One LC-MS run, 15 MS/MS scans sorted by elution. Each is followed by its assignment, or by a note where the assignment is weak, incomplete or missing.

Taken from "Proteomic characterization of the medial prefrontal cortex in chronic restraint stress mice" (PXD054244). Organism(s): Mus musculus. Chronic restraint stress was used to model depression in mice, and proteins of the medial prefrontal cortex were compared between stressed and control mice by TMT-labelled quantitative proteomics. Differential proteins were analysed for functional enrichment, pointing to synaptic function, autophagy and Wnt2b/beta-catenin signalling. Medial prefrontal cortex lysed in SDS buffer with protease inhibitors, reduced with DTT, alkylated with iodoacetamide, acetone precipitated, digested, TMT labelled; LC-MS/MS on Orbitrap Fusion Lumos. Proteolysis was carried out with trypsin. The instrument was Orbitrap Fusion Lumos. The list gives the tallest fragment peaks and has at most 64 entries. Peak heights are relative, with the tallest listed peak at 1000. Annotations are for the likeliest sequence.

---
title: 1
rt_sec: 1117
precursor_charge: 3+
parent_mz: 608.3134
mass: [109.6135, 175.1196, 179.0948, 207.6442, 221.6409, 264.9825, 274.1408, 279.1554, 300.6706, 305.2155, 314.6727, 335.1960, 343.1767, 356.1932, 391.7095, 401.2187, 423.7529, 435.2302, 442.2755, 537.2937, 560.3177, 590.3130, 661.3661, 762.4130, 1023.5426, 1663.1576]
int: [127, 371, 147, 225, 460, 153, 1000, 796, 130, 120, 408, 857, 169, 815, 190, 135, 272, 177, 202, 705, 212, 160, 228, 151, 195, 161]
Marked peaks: y1 = 175.1196, y6 = 560.3177, y7 = 661.3661, y8 = 762.4130, b1 = 442.2755, b1(2+) = 221.6409, b2(2+) = 279.1554, b3(2+) = 314.6727, y4-NH3 = 401.2187, b4-H2O(2+) = 356.1932, b5-H2O(2+) = 391.7095, b6-H2O(2+) = 435.2302, TTA internal = 274.1408, cleaved tag = 305.2155
Suggested sequence: (tmtpro)-HDATASSSTTAAATAR (90%)
PTMs: a TMTpro tag on the N-terminus | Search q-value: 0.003 | Order taken from the database: T4-S8, A11-A15

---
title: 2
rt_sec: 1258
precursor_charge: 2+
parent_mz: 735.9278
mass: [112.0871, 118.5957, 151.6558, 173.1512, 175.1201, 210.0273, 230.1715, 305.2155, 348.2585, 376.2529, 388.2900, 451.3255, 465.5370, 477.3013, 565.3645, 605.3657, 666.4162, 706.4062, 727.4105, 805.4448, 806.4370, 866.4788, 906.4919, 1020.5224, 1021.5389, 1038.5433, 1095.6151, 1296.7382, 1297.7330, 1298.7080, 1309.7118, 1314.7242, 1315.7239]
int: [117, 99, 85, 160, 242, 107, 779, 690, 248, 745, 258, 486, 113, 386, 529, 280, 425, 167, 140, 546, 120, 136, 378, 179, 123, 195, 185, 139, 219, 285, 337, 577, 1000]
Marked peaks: y1 = 451.3255, y2 = 565.3645, y3 = 666.4162, y5 = 866.4788, y7 = 1095.6151, b1 = 376.2529, b2 = 477.3013, b3 = 605.3657, b5 = 805.4448, b6 = 906.4919, b7 = 1020.5224, a1 = 348.2585, prec-NH3(2+) = 727.4105, cleaved tag = 305.2155
Suggested sequence: (tmtpro)-ATQEATNK(tmtpro) (99%)
PTMs: a TMTpro tag on the N-terminus and a TMTpro tag on K8 | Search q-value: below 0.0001 | Order taken from the database: E4-A5

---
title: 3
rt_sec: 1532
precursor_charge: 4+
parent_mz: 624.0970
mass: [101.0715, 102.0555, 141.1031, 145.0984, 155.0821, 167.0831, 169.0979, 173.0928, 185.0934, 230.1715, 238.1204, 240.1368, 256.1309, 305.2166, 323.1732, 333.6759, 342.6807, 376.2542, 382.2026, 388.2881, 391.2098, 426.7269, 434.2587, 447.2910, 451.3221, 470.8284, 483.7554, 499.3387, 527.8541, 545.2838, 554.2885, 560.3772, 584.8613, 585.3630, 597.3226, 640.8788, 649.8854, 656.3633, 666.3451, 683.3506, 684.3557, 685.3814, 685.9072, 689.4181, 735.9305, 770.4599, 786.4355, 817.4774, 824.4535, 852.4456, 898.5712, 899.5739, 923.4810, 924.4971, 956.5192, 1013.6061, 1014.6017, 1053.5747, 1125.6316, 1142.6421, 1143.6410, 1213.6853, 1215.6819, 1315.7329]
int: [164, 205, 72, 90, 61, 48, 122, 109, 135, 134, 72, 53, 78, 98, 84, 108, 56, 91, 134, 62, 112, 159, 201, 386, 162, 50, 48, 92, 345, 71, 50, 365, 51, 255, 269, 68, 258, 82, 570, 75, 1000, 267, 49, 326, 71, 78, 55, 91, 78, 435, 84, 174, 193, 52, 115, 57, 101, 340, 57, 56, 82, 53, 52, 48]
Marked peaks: y1 = 451.3221, y3(2+) = 470.8284, y4(2+) = 499.3387, y5(2+) = 527.8541, b1 = 434.2587, b2 = 597.3226, b3 = 684.3557, b5 = 852.4456, b6 = 923.4810, y7-NH3(2+) = 640.8788, b3-H2O = 666.3451, a3 = 656.3633, a5 = 824.4535, SPA-H2O internal = 238.1204, PAA internal = 240.1368, SPA internal = 256.1309, immonium E = 102.0555, cleaved tag = 305.2166
Suggested sequence: (tmtpro)-EYSPAATTAENGGGK(tmtpro)K(tmtpro) (90%)
PTMs: a TMTpro tag on the N-terminus, a TMTpro tag on K15 and a TMTpro tag on K16 | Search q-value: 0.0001 | Order taken from the database: P4-A5, T7-N11, G14-K15

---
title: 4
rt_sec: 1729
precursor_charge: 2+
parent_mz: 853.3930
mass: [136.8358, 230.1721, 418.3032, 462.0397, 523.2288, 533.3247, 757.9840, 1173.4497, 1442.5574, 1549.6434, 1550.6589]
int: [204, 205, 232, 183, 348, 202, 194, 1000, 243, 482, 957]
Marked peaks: y4 = 523.2288, y10 = 1173.4497, b1 = 418.3032, b2 = 533.3247
Suggested sequence: (tmtpro)-LDSMESSETSC(cam)R (90%)
PTMs: a TMTpro tag on the N-terminus and carbamidomethylation on C11 | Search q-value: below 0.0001 | Order taken from the database: S3-E8, T9-R12

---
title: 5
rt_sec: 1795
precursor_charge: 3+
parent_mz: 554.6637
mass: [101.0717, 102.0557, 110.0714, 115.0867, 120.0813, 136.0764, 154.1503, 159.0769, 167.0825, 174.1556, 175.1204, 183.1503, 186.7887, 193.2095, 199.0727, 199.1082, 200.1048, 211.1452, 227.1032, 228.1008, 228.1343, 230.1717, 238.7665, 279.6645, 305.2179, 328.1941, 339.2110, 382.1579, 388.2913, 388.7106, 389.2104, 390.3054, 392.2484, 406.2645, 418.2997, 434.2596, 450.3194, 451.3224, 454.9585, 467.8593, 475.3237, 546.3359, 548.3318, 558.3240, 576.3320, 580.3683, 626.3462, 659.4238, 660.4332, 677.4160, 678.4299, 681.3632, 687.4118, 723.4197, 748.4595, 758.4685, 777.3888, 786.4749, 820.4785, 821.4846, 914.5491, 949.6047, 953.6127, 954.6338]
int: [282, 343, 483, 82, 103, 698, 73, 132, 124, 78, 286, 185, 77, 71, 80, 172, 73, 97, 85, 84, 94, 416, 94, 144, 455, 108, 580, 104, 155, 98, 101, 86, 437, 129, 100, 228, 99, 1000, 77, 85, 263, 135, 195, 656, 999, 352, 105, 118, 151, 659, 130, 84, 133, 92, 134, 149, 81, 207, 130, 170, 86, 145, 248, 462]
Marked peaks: y1 = 451.3224, y2 = 580.3683, y3 = 677.4160, y3(2+) = 339.2110, y4 = 748.4595, b1 = 392.2484, b3 = 576.3320, b5 = 786.4749, b6 = 914.5491, b3-H2O = 558.3240, a3 = 548.3318, immonium Q = 101.0717, immonium E = 102.0557, cleaved tag = 305.2179
Suggested sequence: (tmtpro)-SPSPLQAPEK(tmtpro) (99%)
PTMs: a TMTpro tag on the N-terminus and a TMTpro tag on K10 | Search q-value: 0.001 | Order taken from the database: P2-S3, P4-L5

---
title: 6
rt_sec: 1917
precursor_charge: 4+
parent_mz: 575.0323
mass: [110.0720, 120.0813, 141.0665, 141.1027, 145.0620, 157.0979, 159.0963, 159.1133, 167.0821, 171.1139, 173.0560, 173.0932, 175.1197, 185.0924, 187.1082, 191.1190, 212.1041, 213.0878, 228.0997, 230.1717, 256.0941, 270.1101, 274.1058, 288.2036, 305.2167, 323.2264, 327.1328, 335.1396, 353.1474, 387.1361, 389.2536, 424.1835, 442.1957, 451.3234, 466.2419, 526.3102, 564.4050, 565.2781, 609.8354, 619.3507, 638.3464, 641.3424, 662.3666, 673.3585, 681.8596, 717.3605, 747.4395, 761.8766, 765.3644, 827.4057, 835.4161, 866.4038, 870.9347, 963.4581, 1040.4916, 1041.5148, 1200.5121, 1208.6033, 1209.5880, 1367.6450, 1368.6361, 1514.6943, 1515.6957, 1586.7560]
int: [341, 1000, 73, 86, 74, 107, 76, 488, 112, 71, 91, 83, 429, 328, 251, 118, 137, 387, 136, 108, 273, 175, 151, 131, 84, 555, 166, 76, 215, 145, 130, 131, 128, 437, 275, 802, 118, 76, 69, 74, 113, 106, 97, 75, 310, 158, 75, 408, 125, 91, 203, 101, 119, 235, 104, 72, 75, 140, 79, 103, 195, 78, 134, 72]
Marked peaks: y1 = 175.1197, y2 = 288.2036, y3 = 389.2536, y4 = 526.3102, y5 = 641.3424, y6 = 827.4057, y9-H2O = 1040.4916, y10-H2O = 1200.5121, DGT-H2O internal = 256.0941, PDG internal = 270.1101, DGT internal = 274.1058, PDGTA internal = 442.1957, immonium H = 110.0720, immonium F = 120.0813, cleaved tag = 305.2167
Suggested sequence: (tmtpro)-VSPDGTAFC(cam)SGSWDHTLR (90%)
PTMs: a TMTpro tag on the N-terminus and carbamidomethylation on C9 | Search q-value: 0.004 | Order taken from the database: V1-S12

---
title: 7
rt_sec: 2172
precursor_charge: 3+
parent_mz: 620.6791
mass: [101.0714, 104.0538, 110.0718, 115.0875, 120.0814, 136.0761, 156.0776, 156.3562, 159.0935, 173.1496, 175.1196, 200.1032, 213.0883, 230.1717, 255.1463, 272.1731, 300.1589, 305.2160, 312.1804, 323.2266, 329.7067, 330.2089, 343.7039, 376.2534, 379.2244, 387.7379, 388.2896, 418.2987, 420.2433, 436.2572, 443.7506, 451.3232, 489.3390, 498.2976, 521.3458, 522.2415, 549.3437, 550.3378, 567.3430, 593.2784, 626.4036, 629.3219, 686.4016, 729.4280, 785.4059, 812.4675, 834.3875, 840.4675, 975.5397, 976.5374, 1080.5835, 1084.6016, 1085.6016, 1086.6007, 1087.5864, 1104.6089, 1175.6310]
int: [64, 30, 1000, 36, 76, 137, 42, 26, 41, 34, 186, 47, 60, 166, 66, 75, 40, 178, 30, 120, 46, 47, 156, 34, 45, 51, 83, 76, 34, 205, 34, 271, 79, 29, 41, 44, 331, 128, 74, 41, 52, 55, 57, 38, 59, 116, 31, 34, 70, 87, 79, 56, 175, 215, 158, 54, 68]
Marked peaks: y1 = 175.1196, y2 = 272.1731, y5 = 626.4036, y7 = 812.4675, y8 = 975.5397, b1 = 436.2572, b2 = 549.3437, b3 = 686.4016, b3(2+) = 343.7039, b4(2+) = 379.2244, y2-NH3 = 255.1463, b7-H2O = 1087.5864, a2 = 521.3458, AQ internal = 200.1032, GEL internal = 300.1589, immonium Q = 101.0714, immonium M = 104.0538, immonium H = 110.0718, immonium Y = 136.0761, cleaved tag = 305.2160
Suggested sequence: (tmtpro)-MLHAQYGELIQPR (99%)
PTMs: a TMTpro tag on the N-terminus | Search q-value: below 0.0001 | Order taken from the database: G7-E8, L9-Q11

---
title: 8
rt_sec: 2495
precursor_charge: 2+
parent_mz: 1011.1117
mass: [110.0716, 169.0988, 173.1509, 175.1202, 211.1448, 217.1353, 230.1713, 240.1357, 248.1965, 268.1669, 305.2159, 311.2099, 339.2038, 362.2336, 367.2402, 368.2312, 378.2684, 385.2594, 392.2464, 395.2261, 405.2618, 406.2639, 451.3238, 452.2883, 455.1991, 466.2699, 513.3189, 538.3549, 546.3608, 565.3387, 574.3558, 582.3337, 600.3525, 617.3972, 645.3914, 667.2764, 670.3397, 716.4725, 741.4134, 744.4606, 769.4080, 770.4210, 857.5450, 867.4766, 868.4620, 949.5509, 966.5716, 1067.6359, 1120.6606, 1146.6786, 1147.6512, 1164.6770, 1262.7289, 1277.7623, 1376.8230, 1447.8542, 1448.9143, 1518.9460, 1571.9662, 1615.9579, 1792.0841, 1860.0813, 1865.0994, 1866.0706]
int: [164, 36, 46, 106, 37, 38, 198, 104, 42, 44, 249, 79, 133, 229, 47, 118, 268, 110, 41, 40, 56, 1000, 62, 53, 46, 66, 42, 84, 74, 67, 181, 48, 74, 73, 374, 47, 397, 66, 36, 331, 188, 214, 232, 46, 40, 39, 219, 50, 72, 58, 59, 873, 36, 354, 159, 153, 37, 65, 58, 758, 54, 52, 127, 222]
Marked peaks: y1 = 175.1202, y3 = 385.2594, y4 = 513.3189, y5 = 600.3525, y9 = 966.5716, y10 = 1067.6359, y11 = 1164.6770, y12 = 1277.7623, y13 = 1376.8230, y14 = 1447.8542, y16 = 1615.9579, b1 = 406.2639, b3 = 574.3558, b4 = 645.3914, b5 = 744.4606, b6 = 857.5450, y3-NH3 = 368.2312, y5-H2O = 582.3337, y9-NH3 = 949.5509, y11-H2O = 1146.6786, y11-NH3 = 1147.6512, a1 = 378.2684, a3 = 546.3608, a4 = 617.3972, PA internal = 169.0988, LP internal = 211.1448, PAA internal = 240.1357, PVA internal = 268.1669, QPI internal = 339.2038, PAAVL internal = 452.2883, PTPVA internal = 466.2699, PTPVAV internal = 565.3387, cleaved tag = 305.2159
Suggested sequence: (tmtpro)-TPAAVLPTPVAVSQPIR (99%)
PTMs: a TMTpro tag on the N-terminus | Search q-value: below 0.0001 | Order taken from the database: P2-A3, P9-V12, P15-I16

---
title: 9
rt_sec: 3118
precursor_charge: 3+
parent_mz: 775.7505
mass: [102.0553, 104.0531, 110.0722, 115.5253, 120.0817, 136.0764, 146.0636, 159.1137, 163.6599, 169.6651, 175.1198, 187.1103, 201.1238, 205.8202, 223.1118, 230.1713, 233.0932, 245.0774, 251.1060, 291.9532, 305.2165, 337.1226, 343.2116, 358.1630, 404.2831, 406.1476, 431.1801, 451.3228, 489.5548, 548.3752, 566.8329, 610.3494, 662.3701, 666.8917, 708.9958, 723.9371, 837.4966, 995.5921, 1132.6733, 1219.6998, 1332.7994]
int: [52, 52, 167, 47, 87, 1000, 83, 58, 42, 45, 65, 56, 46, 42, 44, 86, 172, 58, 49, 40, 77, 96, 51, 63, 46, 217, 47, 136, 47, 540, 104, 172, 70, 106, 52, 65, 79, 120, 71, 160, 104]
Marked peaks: y1 = 175.1198, y3 = 343.2116, y6 = 995.5921, y7 = 1132.6733, y7(2+) = 566.8329, y8 = 1219.6998, y8(2+) = 610.3494, y9(2+) = 666.8917, y12(2+) = 837.4966, b2 = 337.1226, b3-H2O = 406.1476, a1 = 146.0636, SV-CO internal = 159.1137, SV internal = 187.1103, IS internal = 201.1238, YS-H2O internal = 233.0932, ED internal = 245.0774, YS internal = 251.1060, EDL internal = 358.1630, SVED internal = 431.1801, immonium E = 102.0553, immonium M = 104.0531, immonium H = 110.0722, immonium Y = 136.0764, cleaved tag = 305.2165
Suggested sequence: (ac)-MYSVEDLLISHGYK(tmtpro)PAR (99%)
PTMs: acetylation on the N-terminus and a TMTpro tag on K14 | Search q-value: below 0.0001 | Order taken from the database: M1-Y2, S3-E5, D6-L8, G12-K14, P15-A16

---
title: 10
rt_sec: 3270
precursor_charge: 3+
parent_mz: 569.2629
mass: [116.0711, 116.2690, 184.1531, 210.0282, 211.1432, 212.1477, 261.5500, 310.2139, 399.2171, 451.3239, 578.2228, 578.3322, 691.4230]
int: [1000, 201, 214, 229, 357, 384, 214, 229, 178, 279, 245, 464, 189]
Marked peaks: y3 = 399.2171, b2 = 578.3322
Suggested sequence: (tmtpro)-C(cam)LHC(cam)C(cam)NASHSR (60%)

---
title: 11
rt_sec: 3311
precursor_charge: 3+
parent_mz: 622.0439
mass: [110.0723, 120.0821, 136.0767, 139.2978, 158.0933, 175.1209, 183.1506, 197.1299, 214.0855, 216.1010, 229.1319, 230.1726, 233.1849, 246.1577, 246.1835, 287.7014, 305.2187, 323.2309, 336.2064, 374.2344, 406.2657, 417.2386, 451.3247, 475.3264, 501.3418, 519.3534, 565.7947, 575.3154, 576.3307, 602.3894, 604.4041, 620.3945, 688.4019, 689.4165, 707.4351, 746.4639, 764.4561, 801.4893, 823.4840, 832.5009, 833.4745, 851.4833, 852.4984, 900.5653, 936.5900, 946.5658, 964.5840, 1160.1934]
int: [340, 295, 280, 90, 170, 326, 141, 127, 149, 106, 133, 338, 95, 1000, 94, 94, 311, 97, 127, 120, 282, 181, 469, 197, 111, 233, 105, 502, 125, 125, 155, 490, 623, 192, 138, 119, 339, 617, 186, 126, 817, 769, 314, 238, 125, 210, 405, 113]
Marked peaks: y1 = 175.1209, y2 = 246.1577, y5 = 575.3154, y6 = 688.4019, y7 = 801.4893, y8 = 900.5653, b1 = 406.2657, b2 = 519.3534, b3 = 620.3945, b4 = 707.4351, b5 = 764.4561, b6 = 851.4833, b7 = 964.5840, y1-NH3 = 158.0933, y2-NH3 = 229.1319, b2-H2O = 501.3418, b3-H2O = 602.3894, b4-H2O = 689.4165, b6-H2O = 833.4745, b7-H2O = 946.5658, cleaved tag = 305.2187
Suggested sequence: (tmtpro)-TLTSGSLVLLTLDAR (99%)
PTMs: a TMTpro tag on the N-terminus | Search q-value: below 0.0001 | Order taken from the database: T11-D13

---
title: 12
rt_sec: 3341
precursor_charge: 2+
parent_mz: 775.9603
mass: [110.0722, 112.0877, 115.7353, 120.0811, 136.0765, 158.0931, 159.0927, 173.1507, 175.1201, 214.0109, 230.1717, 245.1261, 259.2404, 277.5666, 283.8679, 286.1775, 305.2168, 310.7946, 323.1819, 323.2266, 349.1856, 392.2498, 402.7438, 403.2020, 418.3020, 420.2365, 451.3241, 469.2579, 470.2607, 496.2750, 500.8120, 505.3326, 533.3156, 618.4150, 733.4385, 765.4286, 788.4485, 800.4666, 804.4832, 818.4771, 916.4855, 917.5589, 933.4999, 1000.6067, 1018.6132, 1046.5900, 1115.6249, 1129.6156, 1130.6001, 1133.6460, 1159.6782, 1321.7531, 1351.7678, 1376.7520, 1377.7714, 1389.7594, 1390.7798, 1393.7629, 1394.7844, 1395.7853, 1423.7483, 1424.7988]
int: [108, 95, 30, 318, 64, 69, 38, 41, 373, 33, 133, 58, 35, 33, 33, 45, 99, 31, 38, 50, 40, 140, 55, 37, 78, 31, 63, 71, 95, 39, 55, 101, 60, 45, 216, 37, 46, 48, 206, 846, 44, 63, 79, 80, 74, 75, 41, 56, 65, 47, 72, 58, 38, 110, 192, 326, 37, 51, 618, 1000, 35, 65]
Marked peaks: y1 = 175.1201, y3 = 349.1856, y8 = 818.4771, y9 = 933.4999, y10 = 1046.5900, y11 = 1159.6782, b1 = 392.2498, b2 = 505.3326, b3 = 618.4150, b4 = 733.4385, b5 = 804.4832, b6 = 917.5589, b7 = 1018.6132, y1-NH3 = 158.0931, y2-NH3 = 245.1261, y8-H2O = 800.4666, y9-NH3 = 916.4855, b7-H2O = 1000.6067, ALT internal = 286.1775, immonium R-NH3 = 112.0877, cleaved tag = 305.2168
Suggested sequence: (tmtpro)-SLLDALTLASSR (99%)
PTMs: a TMTpro tag on the N-terminus | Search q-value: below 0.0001 | Order taken from the database: L8-A9

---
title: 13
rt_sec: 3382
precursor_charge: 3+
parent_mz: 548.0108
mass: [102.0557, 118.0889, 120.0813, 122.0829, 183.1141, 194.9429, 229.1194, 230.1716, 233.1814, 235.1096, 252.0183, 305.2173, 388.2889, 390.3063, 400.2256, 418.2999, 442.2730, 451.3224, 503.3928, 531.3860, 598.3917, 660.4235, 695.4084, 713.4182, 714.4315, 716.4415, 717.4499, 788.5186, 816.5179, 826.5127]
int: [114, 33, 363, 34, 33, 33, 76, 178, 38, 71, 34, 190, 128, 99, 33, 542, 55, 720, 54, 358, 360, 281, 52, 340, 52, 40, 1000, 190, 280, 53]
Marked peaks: y1 = 451.3224, y2 = 598.3917, y3 = 713.4182, b1 = 418.2999, b2 = 531.3860, b3 = 660.4235, b4 = 717.4499, b5 = 816.5179, y3-H2O = 695.4084, a1 = 390.3063, a2 = 503.3928, a5 = 788.5186, LD internal = 229.1194, immonium E = 102.0557, immonium F = 120.0813, cleaved tag = 305.2173
Suggested sequence: (tmtpro)-LIEGVLDFK(tmtpro) (99%)
PTMs: a TMTpro tag on the N-terminus and a TMTpro tag on K9 | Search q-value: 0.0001 | Order taken from the database: none

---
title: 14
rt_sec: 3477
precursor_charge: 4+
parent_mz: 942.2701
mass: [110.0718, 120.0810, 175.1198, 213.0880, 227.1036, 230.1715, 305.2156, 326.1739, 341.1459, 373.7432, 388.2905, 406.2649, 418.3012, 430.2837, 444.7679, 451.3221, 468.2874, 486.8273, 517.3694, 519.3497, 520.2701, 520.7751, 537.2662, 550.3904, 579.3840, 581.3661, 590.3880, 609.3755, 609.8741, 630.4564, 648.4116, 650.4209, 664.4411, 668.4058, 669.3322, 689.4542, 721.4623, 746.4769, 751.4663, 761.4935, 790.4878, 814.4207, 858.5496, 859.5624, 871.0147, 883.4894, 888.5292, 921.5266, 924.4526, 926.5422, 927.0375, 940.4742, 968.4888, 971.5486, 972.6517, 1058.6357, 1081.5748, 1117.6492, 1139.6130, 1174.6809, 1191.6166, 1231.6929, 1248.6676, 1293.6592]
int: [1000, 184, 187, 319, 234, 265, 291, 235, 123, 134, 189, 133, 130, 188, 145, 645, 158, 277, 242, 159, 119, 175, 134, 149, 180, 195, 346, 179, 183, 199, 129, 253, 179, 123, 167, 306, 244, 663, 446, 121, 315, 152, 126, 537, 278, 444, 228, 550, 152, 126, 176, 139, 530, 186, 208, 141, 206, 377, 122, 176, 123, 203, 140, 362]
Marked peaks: y1 = 175.1198, y8 = 968.4888, y9 = 1081.5748, y11 = 1293.6592, b2 = 581.3661, b5 = 883.4894, b10(2+) = 871.0147, immonium F = 120.0810, cleaved tag = 305.2156
Suggested sequence: (tmtpro)-YLSSQPSIQK(tmtpro)PEVFFLPDLPTTPYFSR (90%)
PTMs: a TMTpro tag on the N-terminus and a TMTpro tag on K10 | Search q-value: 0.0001 | Order taken from the database: Y1-L2, S3-Q5, P6-K10, P11-L16, P17-D18, P20-S26
Further peaks fit a co-eluting peptide: (tmtpro)-TLAVGLINMAEVMQHPNEGALVLGLHSNVK(tmtpro) (4+, m/z 941.78): y1 = 451.3221, b2 = 519.3497, y2 = 550.3904, b3 = 590.3880, b4 = 689.4542, b5 = 746.4769, y4 = 751.4663, b6 = 859.5624, y5 = 888.5292, b7 = 972.6517, y7 = 1058.6357

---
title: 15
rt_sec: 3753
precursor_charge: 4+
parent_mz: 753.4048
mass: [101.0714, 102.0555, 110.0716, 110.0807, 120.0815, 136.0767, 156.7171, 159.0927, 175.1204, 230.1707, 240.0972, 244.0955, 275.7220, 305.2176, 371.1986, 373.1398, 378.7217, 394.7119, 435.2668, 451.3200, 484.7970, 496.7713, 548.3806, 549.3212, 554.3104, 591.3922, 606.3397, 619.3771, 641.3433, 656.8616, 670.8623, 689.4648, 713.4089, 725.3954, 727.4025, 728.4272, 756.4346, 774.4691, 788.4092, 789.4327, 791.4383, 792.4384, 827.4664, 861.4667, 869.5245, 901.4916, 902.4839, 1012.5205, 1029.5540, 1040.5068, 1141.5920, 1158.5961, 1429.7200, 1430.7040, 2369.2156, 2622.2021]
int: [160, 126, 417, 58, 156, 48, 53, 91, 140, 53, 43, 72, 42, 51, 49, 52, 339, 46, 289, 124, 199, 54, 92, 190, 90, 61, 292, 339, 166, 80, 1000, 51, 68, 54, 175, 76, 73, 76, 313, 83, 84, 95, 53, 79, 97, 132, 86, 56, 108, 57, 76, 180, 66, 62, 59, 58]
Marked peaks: y1 = 175.1204, y4 = 554.3104, y5 = 641.3433, y6 = 788.4092, y6(2+) = 394.7119, y7 = 901.4916, y8 = 1029.5540, y9 = 1158.5961, b3 = 619.3771, b4 = 756.4346, b4(2+) = 378.7217, b5 = 869.5245, b5(2+) = 435.2668, b6(2+) = 484.7970, b7(2+) = 549.3212, b8(2+) = 606.3397, b9(2+) = 670.8623, b10(2+) = 727.4025, b11(2+) = 791.4383, y8-NH3 = 1012.5205, b13-H2O(2+) = 861.4667, a3 = 591.3922, EN internal = 244.0955, ENE internal = 373.1398, immonium Q = 101.0714, immonium E = 102.0555, immonium H = 110.0716, immonium F = 120.0815, cleaved tag = 305.2176
Suggested sequence: (tmtpro)-QSVHLVENEIQASIEQIFSHLER (99%)
PTMs: a TMTpro tag on the N-terminus | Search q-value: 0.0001 | Order taken from the database: Q1-V3, A12-I14, H20-E22